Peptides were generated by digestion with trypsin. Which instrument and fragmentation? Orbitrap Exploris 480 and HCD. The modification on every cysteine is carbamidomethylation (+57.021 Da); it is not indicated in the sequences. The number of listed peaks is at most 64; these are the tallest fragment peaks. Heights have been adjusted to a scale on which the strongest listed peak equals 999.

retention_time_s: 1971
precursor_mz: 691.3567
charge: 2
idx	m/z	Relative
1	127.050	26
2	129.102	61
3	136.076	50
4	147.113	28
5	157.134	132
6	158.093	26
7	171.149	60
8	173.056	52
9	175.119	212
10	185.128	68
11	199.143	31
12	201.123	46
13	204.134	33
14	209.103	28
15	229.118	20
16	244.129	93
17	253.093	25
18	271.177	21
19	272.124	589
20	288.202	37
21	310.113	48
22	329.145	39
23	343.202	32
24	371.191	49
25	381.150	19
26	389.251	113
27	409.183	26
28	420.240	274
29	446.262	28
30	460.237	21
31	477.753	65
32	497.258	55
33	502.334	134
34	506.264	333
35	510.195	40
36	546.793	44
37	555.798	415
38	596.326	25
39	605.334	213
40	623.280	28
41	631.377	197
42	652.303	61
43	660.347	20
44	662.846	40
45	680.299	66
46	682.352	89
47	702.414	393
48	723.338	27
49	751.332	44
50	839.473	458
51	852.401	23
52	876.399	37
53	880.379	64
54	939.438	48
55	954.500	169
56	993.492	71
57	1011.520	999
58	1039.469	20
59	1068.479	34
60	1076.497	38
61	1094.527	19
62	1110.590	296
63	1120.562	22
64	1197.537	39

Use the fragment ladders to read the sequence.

Precursor record: m/z 691.3567 | charge 2+ | neutral mass 1380.699 Da.

The y ions, taken from the C-terminus, build up from water plus a proton (19.018):
y1 175.119: +156.101 = R
y2 288.202: +113.083 = L/I
y3 389.251: +101.049 = T
y4 502.334: +113.083 = L/I
y5 631.377: +129.043 = E
y6 702.414: +71.037 = A
y7 839.473: +137.059 = H
y8 954.500: +115.027 = D
y9 1011.520: +57.020 = G
y10 1110.590: +99.070 = V
Going from the last y ion to the whole peptide (MH+): 271.12 = perhaps D + R (order unknown)

b ladder, starting at 1.007 for a proton, read from the N-terminus:
b2 173.056: +172.049 = perhaps D + G (order unknown)
b3 272.124: +99.068 = V
b4 371.191: +99.067 = V
b? 680.299: +309.108 = unidentified residues
b? 751.332: +71.033 = A
b? 880.379: +129.047 = E

Combined: [gap 172.049]VVGDHAELTLR. These steps give only the mass of each gap. Any L could be I.

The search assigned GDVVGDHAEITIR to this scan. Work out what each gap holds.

- GD: calculated 172.048, observed 172.049
The peptide's calculated mass is 1380.700 Da.

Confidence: 0.99
Peak identities:
- y1-NH3, 158.093
- int. VV-CO, 171.149
- b2, 173.056
- y1, 175.119
- int. VV, 199.143
- int. HA, 209.103
- a3, 244.129
- int. DH, 253.093
- y2-NH3, 271.177
- b3, 272.124
- y2, 288.202
- int. GDH, 310.113
- b4, 371.191
- int. GDHA, 381.150
- y3, 389.251
- int. VGDH, 409.183
- y7²⁺, 420.240
- y8²⁺, 477.753
- y9-H2O²⁺, 497.258
- y4, 502.334
- y9²⁺, 506.264
- y10-H2O²⁺, 546.793
- y10²⁺, 555.798
- y11-H2O²⁺, 596.326
- y11²⁺, 605.334
- y5, 631.377
- a7, 652.303
- y12²⁺, 662.846
- b7, 680.299
- precursor-H2O²⁺, 682.352
- y6, 702.414
- a8, 723.338
- b8, 751.332
- y7, 839.473
- b9, 880.379
- y8, 954.500
- y9, 1011.520
- b11-H2O, 1076.497
- y10, 1110.590